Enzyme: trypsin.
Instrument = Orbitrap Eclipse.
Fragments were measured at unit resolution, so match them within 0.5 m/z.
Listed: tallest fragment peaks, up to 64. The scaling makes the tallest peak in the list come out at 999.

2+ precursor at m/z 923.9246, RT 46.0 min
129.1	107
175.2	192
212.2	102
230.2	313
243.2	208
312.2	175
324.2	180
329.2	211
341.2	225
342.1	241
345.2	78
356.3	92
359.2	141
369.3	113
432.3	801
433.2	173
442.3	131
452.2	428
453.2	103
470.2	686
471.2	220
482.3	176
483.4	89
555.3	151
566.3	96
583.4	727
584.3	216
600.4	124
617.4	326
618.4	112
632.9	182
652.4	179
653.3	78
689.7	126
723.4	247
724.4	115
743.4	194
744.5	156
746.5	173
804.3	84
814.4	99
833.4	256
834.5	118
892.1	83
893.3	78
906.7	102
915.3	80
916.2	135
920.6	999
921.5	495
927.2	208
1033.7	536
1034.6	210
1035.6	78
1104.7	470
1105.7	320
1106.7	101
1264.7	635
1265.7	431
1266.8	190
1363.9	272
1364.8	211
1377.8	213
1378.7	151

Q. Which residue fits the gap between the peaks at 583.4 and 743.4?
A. Delta = 160.0; match: cysteine (C) with carbamidomethylation (residue mass 160.0).

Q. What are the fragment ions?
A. 175.2 = y1+; 432.3 = y3+; 617.4 = y5+; 746.5 = y6+; 833.4 = y7+; 920.6 = y8+; 1033.7 = y9+; 1104.7 = y10+; 1264.7 = y11+; 632.9 = y11++; 1377.8 = y12+; 689.7 = y12++; 342.1 = b3+; 470.2 = b4+; 583.4 = b5+; 743.4 = b6+; 814.4 = b7+; 600.4 = y5-NH3+; 324.2 = b3-H2O+; 452.2 = b4-H2O+; 566.3 = b5-NH3+; 442.3 = a4+; 555.3 = a5+; 433.2 = y3+ isotope; 471.2 = b4+ isotope; 584.3 = b5+ isotope; 618.4 = y5+ isotope; 834.5 = y7+ isotope; 921.5 = y8+ isotope; 1034.6 = y9+ isotope; 1105.7 = y10+ isotope; 1265.7 = y11+ isotope; 1378.7 = y12+ isotope

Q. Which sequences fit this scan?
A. [-17.0265]-QETQLC[+57.0215]AISSEGKPC[+57.0215]R [99%]

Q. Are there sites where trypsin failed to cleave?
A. It has none.